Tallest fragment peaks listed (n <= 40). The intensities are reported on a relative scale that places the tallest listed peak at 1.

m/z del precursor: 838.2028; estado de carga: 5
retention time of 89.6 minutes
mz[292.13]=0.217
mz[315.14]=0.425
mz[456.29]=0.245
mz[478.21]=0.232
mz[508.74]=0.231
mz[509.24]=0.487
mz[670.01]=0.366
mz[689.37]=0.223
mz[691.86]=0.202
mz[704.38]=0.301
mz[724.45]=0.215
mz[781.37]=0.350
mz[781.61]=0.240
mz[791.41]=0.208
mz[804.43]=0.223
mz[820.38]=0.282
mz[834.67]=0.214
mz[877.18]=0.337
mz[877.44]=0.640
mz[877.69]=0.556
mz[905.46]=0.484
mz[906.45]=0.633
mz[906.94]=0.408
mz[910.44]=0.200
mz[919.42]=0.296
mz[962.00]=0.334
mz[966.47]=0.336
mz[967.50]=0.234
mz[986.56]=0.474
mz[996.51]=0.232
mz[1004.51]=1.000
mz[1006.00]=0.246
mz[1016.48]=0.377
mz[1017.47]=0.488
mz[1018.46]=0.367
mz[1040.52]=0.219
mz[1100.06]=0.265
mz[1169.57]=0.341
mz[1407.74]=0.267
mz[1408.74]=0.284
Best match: SGYQDMPEYENFRHLLQAPVDDAQEILHSRFPMPR
Certainty: 0.60
Peak labels:
mz[292.13]=0.217 (unassigned)
mz[315.14]=0.425 (unassigned)
mz[456.29]=0.245 (unassigned)
mz[478.21]=0.232 (unassigned)
mz[508.74]=0.231 (unassigned)
mz[509.24]=0.487 (unassigned)
mz[670.01]=0.366 (y17+++)
mz[689.37]=0.223 (unassigned)
mz[691.86]=0.202 (y11++)
mz[704.38]=0.301 (unassigned)
mz[724.45]=0.215 (unassigned)
mz[781.37]=0.350 (unassigned)
mz[781.61]=0.240 (unassigned)
mz[791.41]=0.208 (y13++)
mz[804.43]=0.223 (unassigned)
mz[820.38]=0.282 (unassigned)
mz[834.67]=0.214 (unassigned)
mz[877.18]=0.337 (unassigned)
mz[877.44]=0.640 (unassigned)
mz[877.69]=0.556 (unassigned)
mz[905.46]=0.484 (unassigned)
mz[906.45]=0.633 (y15++)
mz[906.94]=0.408 (unassigned)
mz[910.44]=0.200 (unassigned)
mz[919.42]=0.296 (unassigned)
mz[962.00]=0.334 (unassigned)
mz[966.47]=0.336 (unassigned)
mz[967.50]=0.234 (unassigned)
mz[986.56]=0.474 (unassigned)
mz[996.51]=0.232 (y25+++)
mz[1004.51]=1.000 (y17++)
mz[1006.00]=0.246 (unassigned)
mz[1016.48]=0.377 (b26+++)
mz[1017.47]=0.488 (unassigned)
mz[1018.46]=0.367 (unassigned)
mz[1040.52]=0.219 (unassigned)
mz[1100.06]=0.265 (unassigned)
mz[1169.57]=0.341 (unassigned)
mz[1407.74]=0.267 (unassigned)
mz[1408.74]=0.284 (unassigned)

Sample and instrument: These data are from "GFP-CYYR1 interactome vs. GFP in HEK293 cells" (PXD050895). Organism: Homo sapiens. Sample details: strain: HEK293; material: cell lysate; extract: GFP-Trap affinity pull-down. The proteins underwent trypsin digestion. These are HCD spectra acquired on Q Exactive HF-X.